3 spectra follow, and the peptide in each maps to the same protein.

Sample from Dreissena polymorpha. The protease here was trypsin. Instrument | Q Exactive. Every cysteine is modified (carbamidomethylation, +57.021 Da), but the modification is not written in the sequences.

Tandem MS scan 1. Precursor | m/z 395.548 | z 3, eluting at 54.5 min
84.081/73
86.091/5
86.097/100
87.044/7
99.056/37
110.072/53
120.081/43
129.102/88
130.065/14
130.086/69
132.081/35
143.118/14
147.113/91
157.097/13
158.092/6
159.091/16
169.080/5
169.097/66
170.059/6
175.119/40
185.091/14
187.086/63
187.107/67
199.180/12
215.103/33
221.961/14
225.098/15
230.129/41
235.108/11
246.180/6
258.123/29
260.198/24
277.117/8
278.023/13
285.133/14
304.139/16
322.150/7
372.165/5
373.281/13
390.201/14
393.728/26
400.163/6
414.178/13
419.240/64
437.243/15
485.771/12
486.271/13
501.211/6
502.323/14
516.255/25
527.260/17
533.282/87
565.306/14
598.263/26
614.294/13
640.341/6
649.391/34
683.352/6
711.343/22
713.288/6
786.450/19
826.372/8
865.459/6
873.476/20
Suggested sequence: VDPSHFELLK
Probability correct: 99%
Identified fragments: 147.113 y1 | 260.198 y2 | 373.281 y3 | 502.323 y4 | 649.391 y5 | 786.450 y6 | 393.728 y6²⁺ | 873.476 y7 | 437.243 y7²⁺ | 485.771 y8²⁺ | 215.103 b2 | 129.102 y1-H2O | 130.086 y1-NH3 | 187.107 a2 | 304.139 int. PSH-H2O | 322.150 int. PSH | 372.165 int. SHF | 390.201 int. FEL | 414.178 int. HFE | 501.211 int. SHFE | 527.260 int. HFEL | 598.263 int. PSHFE | 711.343 int. PSHFEL | 84.081 immonium K-NH3 | 86.097 immonium L/I | 110.072 immonium H | 120.081 immonium F | 486.271 y8²⁺ isotope

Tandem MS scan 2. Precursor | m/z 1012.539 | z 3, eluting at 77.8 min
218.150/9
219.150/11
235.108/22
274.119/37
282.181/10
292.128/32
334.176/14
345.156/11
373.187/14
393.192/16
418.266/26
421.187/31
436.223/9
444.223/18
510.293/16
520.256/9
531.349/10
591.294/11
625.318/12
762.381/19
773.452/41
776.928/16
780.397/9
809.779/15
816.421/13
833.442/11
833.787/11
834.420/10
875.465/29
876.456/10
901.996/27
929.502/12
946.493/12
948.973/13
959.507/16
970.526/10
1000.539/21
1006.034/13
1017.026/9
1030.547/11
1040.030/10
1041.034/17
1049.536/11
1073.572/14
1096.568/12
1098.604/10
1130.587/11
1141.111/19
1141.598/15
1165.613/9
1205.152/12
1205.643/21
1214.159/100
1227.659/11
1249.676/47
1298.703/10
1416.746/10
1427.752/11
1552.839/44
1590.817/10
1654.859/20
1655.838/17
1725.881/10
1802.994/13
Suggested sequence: GFSFVAPALLDDHLPSRNPLDNQISLAK
Probability correct: 99%
Identified fragments: 218.150 y2 | 418.266 y4 | 531.349 y5 | 773.452 y7 | 1098.604 y10 | 1552.839 y14 | 776.928 y14²⁺ | 1802.994 y16 | 901.996 y16²⁺ | 959.507 y17²⁺ | 1017.026 y18²⁺ | 1073.572 y19²⁺ | 1165.613 y21²⁺ | 1214.159 y22²⁺ | 1249.676 y23²⁺ | 292.128 b3 | 834.420 b16²⁺ | 436.223 y8-NH3²⁺ | 1205.152 y22-H2O²⁺ | 1205.643 y22-NH3²⁺ | 274.119 b3-H2O | 421.187 b4-H2O | 520.256 b5-H2O | 591.294 b6-H2O | 235.108 int. FS | 282.181 int. PAL | 334.176 int. SFV | 510.293 int. PALLD | 625.318 int. PALLDD

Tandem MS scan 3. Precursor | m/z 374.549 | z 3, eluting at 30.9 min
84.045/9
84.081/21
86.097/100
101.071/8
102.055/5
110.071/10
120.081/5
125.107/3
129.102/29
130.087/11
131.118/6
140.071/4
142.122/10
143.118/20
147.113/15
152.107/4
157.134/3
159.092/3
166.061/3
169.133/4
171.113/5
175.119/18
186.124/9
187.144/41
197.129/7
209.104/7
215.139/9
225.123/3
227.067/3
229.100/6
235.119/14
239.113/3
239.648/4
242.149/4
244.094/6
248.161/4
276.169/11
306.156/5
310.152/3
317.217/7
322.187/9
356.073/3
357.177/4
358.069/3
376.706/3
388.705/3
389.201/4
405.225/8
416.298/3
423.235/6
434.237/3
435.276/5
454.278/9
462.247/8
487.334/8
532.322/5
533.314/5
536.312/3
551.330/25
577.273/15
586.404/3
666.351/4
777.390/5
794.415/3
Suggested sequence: LTLQDPHAVK
Probability correct: 99%
Identified fragments: 147.113 y1 | 317.217 y3 | 454.278 y4 | 551.330 y5 | 276.169 y5²⁺ | 666.351 y6 | 794.415 y7 | 215.139 b2 | 129.102 y1-H2O | 130.087 y1-NH3 | 777.390 y7-NH3 | 388.705 y7-H2O²⁺ | 389.201 y7-NH3²⁺ | 197.129 b2-H2O | 187.144 a2 | 143.118 int. AV-CO | 171.113 int. AV | 209.104 int. HA | 235.119 int. PH | 242.149 int. LQ | 244.094 int. QD | 306.156 int. PHA | 357.177 int. LQD | 405.225 int. PHAV | 84.045 immonium Q-NH3 | 84.081 immonium K-NH3 | 86.097 immonium L/I | 101.071 immonium Q | 110.071 immonium H

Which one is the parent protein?
Ribosomal protein S6 kinase (DPMN_046043, A0A9D4I1X2).

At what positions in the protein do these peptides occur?
VDPSHFELLK (55-64), GFSFVAPALLDDHLPSRNPLDNQISLAK (376-403), LTLQDPHAVK (684-693).

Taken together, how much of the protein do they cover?
They cover 48 of 735 residues (7%).